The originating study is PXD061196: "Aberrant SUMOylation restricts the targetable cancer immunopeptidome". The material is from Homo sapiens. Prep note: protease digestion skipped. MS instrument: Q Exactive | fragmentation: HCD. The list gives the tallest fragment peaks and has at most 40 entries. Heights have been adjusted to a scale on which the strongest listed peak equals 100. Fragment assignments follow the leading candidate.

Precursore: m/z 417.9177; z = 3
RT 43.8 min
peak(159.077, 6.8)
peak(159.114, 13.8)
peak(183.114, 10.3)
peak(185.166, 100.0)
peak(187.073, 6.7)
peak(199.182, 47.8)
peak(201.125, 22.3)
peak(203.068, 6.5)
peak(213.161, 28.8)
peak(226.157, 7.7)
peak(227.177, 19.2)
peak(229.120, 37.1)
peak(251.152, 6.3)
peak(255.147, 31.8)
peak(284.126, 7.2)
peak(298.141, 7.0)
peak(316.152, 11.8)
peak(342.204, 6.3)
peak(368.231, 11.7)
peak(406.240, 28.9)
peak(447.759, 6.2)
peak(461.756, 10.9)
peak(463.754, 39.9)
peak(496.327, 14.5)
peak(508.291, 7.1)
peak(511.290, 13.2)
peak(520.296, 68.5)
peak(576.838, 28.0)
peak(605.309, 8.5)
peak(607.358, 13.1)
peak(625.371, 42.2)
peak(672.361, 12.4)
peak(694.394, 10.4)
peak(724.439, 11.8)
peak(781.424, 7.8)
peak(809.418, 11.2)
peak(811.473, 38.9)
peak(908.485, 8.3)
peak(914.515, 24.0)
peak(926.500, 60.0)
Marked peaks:
| m/z | ion |
|---|---|
| 185.166 | a2 |
| 520.296 | y9^2 |
| 926.500 | y8 |
| 199.182 | LL-CO internal |
| 625.371 | y5 |
| 463.754 | y8^2 |
| 811.473 | y7 |
| 229.120 | LD internal |
| 255.147 | y2 |
| 406.240 | y7^2 |
| 213.161 | b2 |
| 576.838 | y10^2 |
| 201.125 | LD-CO internal |
| 227.177 | LL internal |
| 496.327 | y4 |
| 511.290 | y9-H2O^2 |
| 607.358 | y5-H2O |
| 724.439 | y6 |
| 316.152 | LDS internal |
| 368.231 | y3 |
| 908.485 | y8-H2O |
| 508.291 | EKLH internal |
| 298.141 | LDS-H2O internal |
| 203.068 | DS internal |
| 342.204 | LLD internal |
| 251.152 | LH internal |
Likeliest peptide: VLLDSVEKLHV, 99%
Monoisotopic mass: 1250.7234 Da
Mass error: +6.2 ppm
Bonds covered: 9 of 10
Protein's organism: Homo sapiens
Measured neutral mass: 1250.731 Da